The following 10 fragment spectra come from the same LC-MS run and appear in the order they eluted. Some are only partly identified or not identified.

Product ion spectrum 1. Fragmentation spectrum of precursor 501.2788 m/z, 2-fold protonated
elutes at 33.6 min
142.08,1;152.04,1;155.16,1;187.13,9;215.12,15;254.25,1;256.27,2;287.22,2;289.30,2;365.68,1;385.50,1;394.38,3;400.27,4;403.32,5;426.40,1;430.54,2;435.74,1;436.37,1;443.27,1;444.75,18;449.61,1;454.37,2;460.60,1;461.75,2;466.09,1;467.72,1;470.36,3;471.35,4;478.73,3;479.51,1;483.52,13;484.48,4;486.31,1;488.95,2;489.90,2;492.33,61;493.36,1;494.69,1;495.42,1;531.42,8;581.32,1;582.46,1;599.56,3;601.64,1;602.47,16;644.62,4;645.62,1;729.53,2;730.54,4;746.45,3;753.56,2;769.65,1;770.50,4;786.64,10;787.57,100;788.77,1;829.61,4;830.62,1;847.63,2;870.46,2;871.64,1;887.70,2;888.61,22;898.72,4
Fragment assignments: y(2) 256.27, y(3) 403.32, y(4) 531.42, y(5) 602.47, y(6) 730.54, y(7) 787.57, y(7)^2 394.38, y(8) 888.61, y(8)^2 444.75, b(2) 215.12, b(4) 400.27, b(5) 471.35, b(6) 599.56, b(7) 746.45, b(8) 847.63, y(7)-17 770.50, b(5)-17 454.37, b(8)-18 829.61, a(2) 187.13, prec-18^2 492.33, b(8)-18 isotope 830.62
Peptide: ITGQAQFTK[Label:13C(6)15N(2)]
Match probability: 99%
Precursor error: -0.2 ppm; Share of listed intensity explained: 76%; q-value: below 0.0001; From protein: Uncharacterized protein (NWMN_0272, A0A0H3K6Q0)

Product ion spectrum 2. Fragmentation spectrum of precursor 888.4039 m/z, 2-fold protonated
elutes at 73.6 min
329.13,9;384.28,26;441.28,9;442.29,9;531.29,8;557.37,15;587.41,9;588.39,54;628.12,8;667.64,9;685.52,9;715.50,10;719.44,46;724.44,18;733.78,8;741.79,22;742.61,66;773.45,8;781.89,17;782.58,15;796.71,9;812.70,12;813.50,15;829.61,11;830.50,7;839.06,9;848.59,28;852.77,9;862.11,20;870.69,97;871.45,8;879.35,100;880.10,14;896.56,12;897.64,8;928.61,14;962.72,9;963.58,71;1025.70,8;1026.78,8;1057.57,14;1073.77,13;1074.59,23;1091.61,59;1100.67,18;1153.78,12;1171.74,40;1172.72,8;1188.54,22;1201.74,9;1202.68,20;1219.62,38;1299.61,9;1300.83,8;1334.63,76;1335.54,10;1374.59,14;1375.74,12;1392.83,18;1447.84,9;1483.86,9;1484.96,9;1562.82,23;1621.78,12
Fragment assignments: y(3) 384.28, y(4) 531.29, y(5) 588.39, y(6) 719.44, y(7) 848.59, y(8) 963.58, y(9) 1091.61, y(10) 1219.62, y(11) 1334.63, y(12) 1447.84, y(12)^2 724.44, y(13) 1562.82, y(13)^2 781.89, y(14)^2 839.06, b(3) 329.13, b(4) 442.29, b(5) 557.37, b(6) 685.52, b(7) 813.50, b(8) 928.61, b(9) 1057.57, b(10) 1188.54, b(14) 1621.78, y(9)-17 1074.59, b(12)-18 1374.59, prec-18^2 879.35, y(11) isotope 1335.54, b(12)-18 isotope 1375.74
Peptide: VNDLDQQDEMGFTQK[Label:13C(6)15N(2)]
Match probability: 99%
Precursor error: +0.5 ppm; Share of listed intensity explained: 57%; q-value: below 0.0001; From protein: DNA ligase (ligA, A6QID2)

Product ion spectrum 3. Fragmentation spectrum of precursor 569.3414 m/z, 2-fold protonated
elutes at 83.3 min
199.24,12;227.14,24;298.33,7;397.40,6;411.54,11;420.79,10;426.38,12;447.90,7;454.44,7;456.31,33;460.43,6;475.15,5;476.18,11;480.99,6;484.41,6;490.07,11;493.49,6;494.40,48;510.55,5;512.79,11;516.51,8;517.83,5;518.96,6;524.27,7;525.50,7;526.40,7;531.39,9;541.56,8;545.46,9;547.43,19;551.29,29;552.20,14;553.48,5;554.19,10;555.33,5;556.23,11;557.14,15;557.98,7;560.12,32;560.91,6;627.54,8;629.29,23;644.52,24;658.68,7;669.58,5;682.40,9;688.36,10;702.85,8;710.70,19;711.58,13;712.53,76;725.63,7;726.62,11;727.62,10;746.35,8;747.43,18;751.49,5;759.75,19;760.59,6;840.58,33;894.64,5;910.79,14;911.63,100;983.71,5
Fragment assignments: y(3) 397.40, y(4) 494.40, y(6) 712.53, y(7) 840.58, y(7)^2 420.79, y(8) 911.63, y(8)^2 456.31, b(2) 227.14, b(3) 298.33, b(4) 426.38, b(6) 644.52, b(9) 983.71, y(5)-18 547.43, y(8)-17 894.64, b(6)-17 627.54, a(2) 199.24, a(5) 545.46, prec-18^2 560.12
Peptide: LLAQFAPIEK[Label:13C(6)15N(2)]
Match probability: 99%
Precursor error: -0.2 ppm; Share of listed intensity explained: 51%; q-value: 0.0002; From protein: ATP-dependent DNA helicase PcrA (pcrA, P64318)

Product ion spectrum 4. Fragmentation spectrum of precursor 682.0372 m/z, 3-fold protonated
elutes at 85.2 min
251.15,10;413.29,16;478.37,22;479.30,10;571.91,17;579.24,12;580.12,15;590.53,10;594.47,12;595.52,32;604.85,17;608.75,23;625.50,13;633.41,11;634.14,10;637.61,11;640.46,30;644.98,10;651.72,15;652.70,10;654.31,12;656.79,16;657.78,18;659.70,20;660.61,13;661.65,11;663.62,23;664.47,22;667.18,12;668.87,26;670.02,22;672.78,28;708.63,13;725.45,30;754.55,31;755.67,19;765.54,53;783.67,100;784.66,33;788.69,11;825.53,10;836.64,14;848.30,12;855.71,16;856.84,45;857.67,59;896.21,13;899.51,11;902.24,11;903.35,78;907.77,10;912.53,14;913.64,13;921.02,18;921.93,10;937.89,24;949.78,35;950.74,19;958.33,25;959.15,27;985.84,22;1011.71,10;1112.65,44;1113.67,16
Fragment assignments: y(5) 595.52, y(6) 708.63, y(7) 765.54, y(8) 836.64, y(9) 907.77, y(17)^2 899.51, y(18)^3 633.41, b(11)^2 604.85, b(12)^2 640.46, b(14)^2 725.45, b(17)^2 896.21
Peptide: M[Oxidation]VNVILDK[Label:13C(6)15N(2)]EAAAGLPEDVK[Label:13C(6)15N(2)]
Match probability: 65%
Close rivals: something unlisted 35%

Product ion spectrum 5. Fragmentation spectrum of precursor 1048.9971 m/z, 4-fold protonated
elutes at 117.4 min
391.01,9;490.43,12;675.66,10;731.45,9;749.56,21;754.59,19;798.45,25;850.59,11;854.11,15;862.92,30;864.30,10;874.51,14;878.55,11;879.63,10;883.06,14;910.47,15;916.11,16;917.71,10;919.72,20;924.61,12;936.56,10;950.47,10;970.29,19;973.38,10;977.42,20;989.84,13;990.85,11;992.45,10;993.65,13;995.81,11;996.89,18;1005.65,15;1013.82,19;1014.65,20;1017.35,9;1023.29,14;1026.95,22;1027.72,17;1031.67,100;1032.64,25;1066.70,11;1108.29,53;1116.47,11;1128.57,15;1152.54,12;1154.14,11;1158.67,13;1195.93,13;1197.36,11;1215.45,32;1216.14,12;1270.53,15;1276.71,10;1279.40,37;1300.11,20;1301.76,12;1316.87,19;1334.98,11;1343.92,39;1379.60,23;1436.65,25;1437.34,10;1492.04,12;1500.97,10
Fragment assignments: y(8) 910.47, y(14)^2 798.45, y(15)^2 862.92, y(19)^2 1108.29, y(21)^2 1215.45, y(23)^2 1279.40, y(24)^2 1343.92, y(25)^2 1379.60, b(8) 864.30, b(13) 1436.65, b(14)^2 754.59, b(17)^2 883.06, b(19)^2 989.84, b(24)^2 1300.11, y(9)-17 950.47, b(7)-18 731.45, b(9)-18 977.42
Peptide: HAEVQALDMAQQNAEGATIYITLEPC[Carbamidomethyl]SHFGSTPPC[Carbamidomethyl]VNK[Label:13C(6)15N(2)]
Match probability: 90%
Precursor error: +1.2 ppm; Share of listed intensity explained: 35%; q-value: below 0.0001; From protein: Riboflavin biosynthesis protein RibD (ribD, A0A0H3K8V2)

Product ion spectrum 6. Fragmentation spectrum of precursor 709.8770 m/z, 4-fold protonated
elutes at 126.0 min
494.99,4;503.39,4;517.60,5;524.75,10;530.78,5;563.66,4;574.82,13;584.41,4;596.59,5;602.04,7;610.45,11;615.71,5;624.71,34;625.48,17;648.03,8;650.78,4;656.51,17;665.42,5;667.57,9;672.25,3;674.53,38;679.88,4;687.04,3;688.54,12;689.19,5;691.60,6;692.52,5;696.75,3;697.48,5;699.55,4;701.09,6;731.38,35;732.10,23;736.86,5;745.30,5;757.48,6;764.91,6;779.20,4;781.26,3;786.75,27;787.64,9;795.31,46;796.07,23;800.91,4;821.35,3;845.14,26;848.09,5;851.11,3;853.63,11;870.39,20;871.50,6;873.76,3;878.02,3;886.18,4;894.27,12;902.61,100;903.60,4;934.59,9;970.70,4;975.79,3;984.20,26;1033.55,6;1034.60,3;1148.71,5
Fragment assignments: y(5) 584.41, y(6) 697.48, y(12)^2 674.53, y(13)^2 731.38, y(15)^2 845.14, y(17)^2 984.20, y(17)^3 656.51, b(6) 757.48, b(7) 870.39, b(8) 1033.55, b(9)^2 574.82, b(11)^2 688.54, b(10)^2 or y(11)^2 624.71, y(14)^2 or b(13)^2 795.31, y(22)^3 or b(7)-17 853.63, y(16)^2 or y(23)^3 902.61, b(7) isotope 871.50
Peptide: MFK[Label:13C(6)15N(2)]VENLYDVQNVDVISHINTALR[Label:13C(6)15N(4)]
Match probability: 99%
Precursor error: +2.8 ppm; Share of listed intensity explained: 56%; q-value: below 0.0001; From protein: Protein translocase subunit SecA 1 (secA1, A6QF62)

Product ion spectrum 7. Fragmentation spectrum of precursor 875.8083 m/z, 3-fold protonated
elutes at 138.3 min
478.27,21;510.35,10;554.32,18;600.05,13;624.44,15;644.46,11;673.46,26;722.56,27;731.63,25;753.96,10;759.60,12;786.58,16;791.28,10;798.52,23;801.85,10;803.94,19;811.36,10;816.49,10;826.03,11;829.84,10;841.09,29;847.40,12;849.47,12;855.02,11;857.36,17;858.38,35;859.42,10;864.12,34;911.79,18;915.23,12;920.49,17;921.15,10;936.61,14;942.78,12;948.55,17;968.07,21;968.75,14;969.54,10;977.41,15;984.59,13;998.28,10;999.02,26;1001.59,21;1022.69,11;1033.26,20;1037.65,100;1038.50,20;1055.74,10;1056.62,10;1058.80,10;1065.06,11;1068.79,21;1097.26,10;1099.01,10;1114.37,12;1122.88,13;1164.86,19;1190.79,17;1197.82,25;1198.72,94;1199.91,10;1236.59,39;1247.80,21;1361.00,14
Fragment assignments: y(4) 510.35, y(5) 673.46, y(6) 786.58, y(8) 1001.59, y(9) 1164.86, y(16)^2 936.61, b(10) 948.55, b(12) 1190.79, b(13)^2 624.44, b(15)^2 731.63, b(20)^2 1058.80, b(21)^2 1122.88, b(23)^2 1236.59, y(8)-17 984.59, b(19)^2 or y(17)-18^2 977.41, b(13) or y(10)-18 1247.80
Peptide: NATIAIAVGHELGLTYNTIYQNLK[Label:13C(6)15N(2)]
Match probability: 99%
Precursor error: -0.9 ppm; Share of listed intensity explained: 24%; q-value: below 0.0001; From protein: UDP-N-acetylmuramoyl-tripeptide--D-alanyl-D-alanine ligase (murF, A0A0H3KHX6)

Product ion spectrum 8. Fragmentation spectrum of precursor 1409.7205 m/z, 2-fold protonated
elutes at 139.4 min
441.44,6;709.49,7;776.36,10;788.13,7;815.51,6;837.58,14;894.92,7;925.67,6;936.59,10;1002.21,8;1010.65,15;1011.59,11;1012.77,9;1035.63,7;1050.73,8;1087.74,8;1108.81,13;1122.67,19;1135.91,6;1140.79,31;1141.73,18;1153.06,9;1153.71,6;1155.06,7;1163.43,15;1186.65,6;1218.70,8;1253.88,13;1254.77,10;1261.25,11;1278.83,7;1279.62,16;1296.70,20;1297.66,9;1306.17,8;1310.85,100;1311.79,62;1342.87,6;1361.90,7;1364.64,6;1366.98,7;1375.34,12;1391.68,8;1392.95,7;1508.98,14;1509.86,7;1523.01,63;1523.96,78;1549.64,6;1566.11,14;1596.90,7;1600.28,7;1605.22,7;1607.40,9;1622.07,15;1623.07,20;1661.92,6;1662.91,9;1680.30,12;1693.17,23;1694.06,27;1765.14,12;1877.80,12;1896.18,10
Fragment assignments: y(7) 837.58, y(10) 1140.79, y(11) 1253.88, y(12) 1310.85, y(14) 1523.01, y(15) 1622.07, y(16) 1693.17, b(12) 1296.70, b(14) 1508.98, y(10)-18 1122.67, b(12)-18 1278.83, b(12)-17 1279.62, b(16)-17 1661.92, y(10) isotope 1141.73, y(11) isotope 1254.77, b(12) isotope 1297.66, y(12) isotope 1311.79, b(14) isotope 1509.86, y(16) isotope 1694.06
Peptide: VANYDNQSYAAVIVGLESSPEELITK[Label:13C(6)15N(2)]
Match probability: 90%
Precursor error: +3.6 ppm; Share of listed intensity explained: 50%; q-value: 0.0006; From protein: Homoserine dehydrogenase (metL, A0A0H3K8E1)

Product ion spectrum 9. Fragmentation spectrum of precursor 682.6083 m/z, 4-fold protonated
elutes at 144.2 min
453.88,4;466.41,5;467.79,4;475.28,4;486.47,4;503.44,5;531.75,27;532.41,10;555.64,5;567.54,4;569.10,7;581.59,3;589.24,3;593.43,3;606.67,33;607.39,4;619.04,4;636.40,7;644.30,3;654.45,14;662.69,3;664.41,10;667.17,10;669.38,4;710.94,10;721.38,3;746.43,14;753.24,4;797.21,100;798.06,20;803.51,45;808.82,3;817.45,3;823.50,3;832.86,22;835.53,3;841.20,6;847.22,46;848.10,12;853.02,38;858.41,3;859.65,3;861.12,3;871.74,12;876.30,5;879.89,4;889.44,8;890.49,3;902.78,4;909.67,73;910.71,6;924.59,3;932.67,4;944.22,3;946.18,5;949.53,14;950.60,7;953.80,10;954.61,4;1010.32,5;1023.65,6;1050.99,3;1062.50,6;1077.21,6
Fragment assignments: y(12)^2 746.43, y(13)^2 803.51, y(14)^2 853.02, y(24)^3 847.22, b(11) 924.59, b(12) 1023.65, b(15)^2 or y(10)^2 654.45, b(16)^2 or y(11)^2 710.94
Peptide: TSGGLHGVGASVVNALSEWLEVEIHR[Label:13C(6)15N(4)]
Match probability: 90%
Precursor error: +0.9 ppm; Share of listed intensity explained: 25%; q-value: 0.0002

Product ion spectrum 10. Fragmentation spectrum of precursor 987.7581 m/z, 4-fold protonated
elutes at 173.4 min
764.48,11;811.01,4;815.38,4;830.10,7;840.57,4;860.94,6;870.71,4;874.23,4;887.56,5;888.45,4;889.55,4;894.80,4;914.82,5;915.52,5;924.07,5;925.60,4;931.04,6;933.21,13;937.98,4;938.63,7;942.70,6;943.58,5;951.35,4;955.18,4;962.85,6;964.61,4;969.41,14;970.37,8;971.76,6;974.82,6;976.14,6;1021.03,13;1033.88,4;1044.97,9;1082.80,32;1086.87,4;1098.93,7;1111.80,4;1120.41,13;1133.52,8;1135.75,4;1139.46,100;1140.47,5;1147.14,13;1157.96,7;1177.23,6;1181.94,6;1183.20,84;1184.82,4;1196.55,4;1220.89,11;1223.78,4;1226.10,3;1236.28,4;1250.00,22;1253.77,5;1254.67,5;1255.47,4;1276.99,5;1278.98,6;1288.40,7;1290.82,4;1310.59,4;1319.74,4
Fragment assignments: none made
Peptide: unidentified

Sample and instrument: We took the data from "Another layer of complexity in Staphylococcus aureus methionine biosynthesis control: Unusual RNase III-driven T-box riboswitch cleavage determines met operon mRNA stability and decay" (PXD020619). Material from Staphylococcus aureus subsp. aureus str. Newman was analysed. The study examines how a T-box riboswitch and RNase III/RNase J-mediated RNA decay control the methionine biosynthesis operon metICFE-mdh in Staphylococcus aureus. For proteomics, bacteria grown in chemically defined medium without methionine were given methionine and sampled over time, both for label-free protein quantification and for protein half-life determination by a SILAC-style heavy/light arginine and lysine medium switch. Proteins were digested with trypsin. Fragmentation type: CID. Fragments were measured at unit resolution, so match them within 0.5 m/z.